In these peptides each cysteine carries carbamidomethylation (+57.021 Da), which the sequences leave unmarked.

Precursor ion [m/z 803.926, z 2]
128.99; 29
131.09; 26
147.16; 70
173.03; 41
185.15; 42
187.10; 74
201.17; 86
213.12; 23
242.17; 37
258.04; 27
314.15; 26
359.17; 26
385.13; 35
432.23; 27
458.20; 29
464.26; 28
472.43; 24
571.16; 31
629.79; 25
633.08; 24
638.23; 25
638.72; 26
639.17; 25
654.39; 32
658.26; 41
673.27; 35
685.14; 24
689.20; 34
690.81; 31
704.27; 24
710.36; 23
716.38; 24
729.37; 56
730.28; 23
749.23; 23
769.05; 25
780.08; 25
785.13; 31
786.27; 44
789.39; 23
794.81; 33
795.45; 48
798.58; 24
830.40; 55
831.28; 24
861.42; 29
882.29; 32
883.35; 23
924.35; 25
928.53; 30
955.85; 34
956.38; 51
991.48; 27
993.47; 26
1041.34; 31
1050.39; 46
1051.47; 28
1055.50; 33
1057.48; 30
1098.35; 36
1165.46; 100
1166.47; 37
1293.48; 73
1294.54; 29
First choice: SLIQDGYTALLEQR
Conf.: confident, 99%
Alternatives: none close
Formula: C70H115N19O24; Calculated mass: 1605.8362 Da; Intensity explained: 33%; Bonds covered: 9 of 13; Protein: E3 ubiquitin-protein ligase TTC3 (Ttc3, O88196); Precursor neutral mass: 1605.837 Da; Residues whose order the peaks leave open: S1-L2, E12-R14
Identified fragments: 432.23 = y3, 658.26 = y5, 729.37 = y6, 830.40 = y7, 993.47 = y8, 1050.39 = y9, 1165.46 = y10, 1293.48 = y11, 704.27 = y12^2+, 314.15 = b3, 638.23 = y11-H2O^2+, 173.03 = a2, 749.23 = a7, 794.81 = precursor-H2O^2+, 730.28 = y6 isotope, 831.28 = y7 isotope, 1051.47 = y9 isotope, 1166.47 = y10 isotope, 1294.54 = y11 isotope

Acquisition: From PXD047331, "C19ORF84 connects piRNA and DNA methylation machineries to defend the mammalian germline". Origin (species): Mus musculus. Digestion of the proteins employed trypsin. The mass spectrometer used was Orbitrap Fusion Lumos, with HCD as the fragmentation method. Low-resolution MS/MS; allow 0.5 m/z on fragment masses.